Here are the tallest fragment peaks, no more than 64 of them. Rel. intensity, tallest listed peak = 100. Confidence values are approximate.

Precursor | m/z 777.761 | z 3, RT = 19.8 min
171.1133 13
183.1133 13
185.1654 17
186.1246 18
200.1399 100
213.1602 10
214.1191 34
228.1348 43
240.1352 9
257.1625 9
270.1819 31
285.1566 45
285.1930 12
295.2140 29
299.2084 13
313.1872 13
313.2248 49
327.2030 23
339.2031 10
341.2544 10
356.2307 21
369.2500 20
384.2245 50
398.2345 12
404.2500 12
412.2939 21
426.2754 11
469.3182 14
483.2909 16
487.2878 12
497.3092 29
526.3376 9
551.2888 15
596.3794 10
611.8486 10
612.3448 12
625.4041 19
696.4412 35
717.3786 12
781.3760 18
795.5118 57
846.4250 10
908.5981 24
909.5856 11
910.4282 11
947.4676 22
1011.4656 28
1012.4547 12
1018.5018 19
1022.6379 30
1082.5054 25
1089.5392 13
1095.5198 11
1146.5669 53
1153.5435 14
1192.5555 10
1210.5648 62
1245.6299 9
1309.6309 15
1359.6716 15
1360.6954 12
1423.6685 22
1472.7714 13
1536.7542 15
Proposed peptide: AKIVGGVAVINVGAATETEM[Oxidation]KEK
Confidence in the match: confident
Chemical formula: C100H175N27O34S
Matched intensity: 83%
Bonds covered: 18 of 22
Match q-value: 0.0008
Protein: Chaperonin GroEL (groEL, A0A0K2G9S5)
Taxon: Nitrospira moscoviensis
Observed mass: 2330.261 Da
Termini: one end was not made by the enzyme
Order not shown by the fragments: A1-K2, T18-E19, K21-K23
Peak labels: VA internal at 171.1133, b2-NH3 at 183.1133, IV-CO internal at 185.1654, NV-CO internal at 186.1246, b2 at 200.1399, IV internal at 213.1602, NV internal at 214.1191, IN internal at 228.1348, IVG internal at 270.1819, GGVA internal at 285.1566, b3-H2O at 295.2140, VGGV internal at 313.1872, b3 at 313.2248, VIN internal at 327.2030, KIV internal at 341.2544, INVG internal at 384.2245, y3 at 404.2500, b4 at 412.2939, VINV internal at 426.2754, b5 at 469.3182, y4-CH4SO at 487.2878, b6 at 526.3376, y4 at 551.2888, b7 at 625.4041, b8 at 696.4412, y6-CH4SO at 717.3786, y6 at 781.3760, b9 at 795.5118, y7-CH4SO at 846.4250, b10 at 908.5981, y7 at 910.4282, y8-CH4SO at 947.4676, y8 at 1011.4656, y9-CH4SO at 1018.5018, b11 at 1022.6379, y9 at 1082.5054, y10-CH4SO at 1089.5392, y11-CH4SO at 1146.5669, y10 at 1153.5435, y11-H2O at 1192.5555, y11 at 1210.5648, y12-CH4SO at 1245.6299, y12 at 1309.6309, y13-CH4SO at 1359.6716, y13 at 1423.6685, y14-CH4SO at 1472.7714, y14 at 1536.7542

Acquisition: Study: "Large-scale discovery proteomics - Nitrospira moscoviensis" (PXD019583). Organism: Nitrospira moscoviensis. Digestion was done with chymotrypsin. Instrument of acquisition: Q Exactive.